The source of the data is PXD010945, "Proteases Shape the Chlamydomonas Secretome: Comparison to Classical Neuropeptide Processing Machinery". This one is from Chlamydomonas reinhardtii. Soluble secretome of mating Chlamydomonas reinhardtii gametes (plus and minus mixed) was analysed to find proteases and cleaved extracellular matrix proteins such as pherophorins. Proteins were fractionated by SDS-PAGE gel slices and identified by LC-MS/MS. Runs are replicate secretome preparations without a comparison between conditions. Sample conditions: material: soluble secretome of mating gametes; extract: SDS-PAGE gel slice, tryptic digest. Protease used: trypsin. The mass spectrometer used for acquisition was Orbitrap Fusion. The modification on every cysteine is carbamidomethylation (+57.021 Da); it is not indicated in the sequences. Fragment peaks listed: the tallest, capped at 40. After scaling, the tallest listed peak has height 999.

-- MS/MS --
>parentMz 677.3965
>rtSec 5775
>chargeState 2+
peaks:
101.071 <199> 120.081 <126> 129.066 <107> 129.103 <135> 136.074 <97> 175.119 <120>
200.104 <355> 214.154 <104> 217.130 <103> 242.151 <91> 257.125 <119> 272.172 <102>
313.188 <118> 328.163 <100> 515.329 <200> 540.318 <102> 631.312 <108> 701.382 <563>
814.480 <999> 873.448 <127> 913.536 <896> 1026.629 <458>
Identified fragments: 175.119 y1+ +R, 515.329 y5+, 701.382 y7+ +AD, 814.480 y8+ +L, 913.536 y9+ +V, 1026.629 y10+ +L, 129.066 b2+ +AG, 200.104 b3+ +A, 328.163 b4+ +Q, 540.318 b6+ +LV, 101.071 a2+, 214.154 internal-QL-CO, 242.151 internal-QL, 257.125 internal-GAQ, 313.188 internal-AQL
Proposed peptide: AGAQLVLADVAVAR (0.99)
Precursor error: +0.6 ppm
Cleavages seen: 8 of 13
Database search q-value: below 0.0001
Taxon: Chlamydomonas reinhardtii
Neutral mass: 1352.778 Da
Residues whose order the peaks leave open: A1-G2, A8-D9, V10-A13